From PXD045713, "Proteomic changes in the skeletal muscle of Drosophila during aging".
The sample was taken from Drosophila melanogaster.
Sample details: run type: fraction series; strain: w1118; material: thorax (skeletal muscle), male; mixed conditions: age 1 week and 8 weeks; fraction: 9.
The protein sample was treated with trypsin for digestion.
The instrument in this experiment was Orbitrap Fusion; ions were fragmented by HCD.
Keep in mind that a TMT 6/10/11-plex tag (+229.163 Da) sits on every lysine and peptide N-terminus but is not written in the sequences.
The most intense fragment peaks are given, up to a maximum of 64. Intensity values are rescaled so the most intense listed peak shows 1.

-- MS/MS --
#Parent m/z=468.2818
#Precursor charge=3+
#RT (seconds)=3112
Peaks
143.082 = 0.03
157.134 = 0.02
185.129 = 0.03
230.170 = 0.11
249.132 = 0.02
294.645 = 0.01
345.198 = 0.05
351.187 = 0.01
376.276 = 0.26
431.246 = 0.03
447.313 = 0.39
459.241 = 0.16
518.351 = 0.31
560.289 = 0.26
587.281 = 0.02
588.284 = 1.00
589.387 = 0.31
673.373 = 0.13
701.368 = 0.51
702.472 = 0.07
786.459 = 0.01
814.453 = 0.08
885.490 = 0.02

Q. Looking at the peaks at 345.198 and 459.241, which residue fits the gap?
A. The difference is 114.043, which corresponds to asparagine (N), residue mass 114.043.

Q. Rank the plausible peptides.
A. DNEIIAAAK, probability 0.99

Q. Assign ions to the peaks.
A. 376.276 (y1); 447.313 (y2); 518.351 (y3); 589.387 (y4); 702.472 (y5); 345.198 (b1); 459.241 (b2); 588.284 (b3); 701.368 (b4); 814.453 (b5); 885.490 (b6); 431.246 (a2); 560.289 (a3); 673.373 (a4); 786.459 (a5); 143.082 (int(AA)); 157.134 (int(IA-28)); 185.129 (int(IA)); 230.170 (intact tag)

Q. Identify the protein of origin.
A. Vinculin (Vinc, O46037), residues 810 to 818.

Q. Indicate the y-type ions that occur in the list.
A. y1, y2, y3, y4 and y5.

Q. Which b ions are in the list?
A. b1, b2, b3, b4, b5 and b6.

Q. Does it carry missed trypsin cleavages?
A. None present.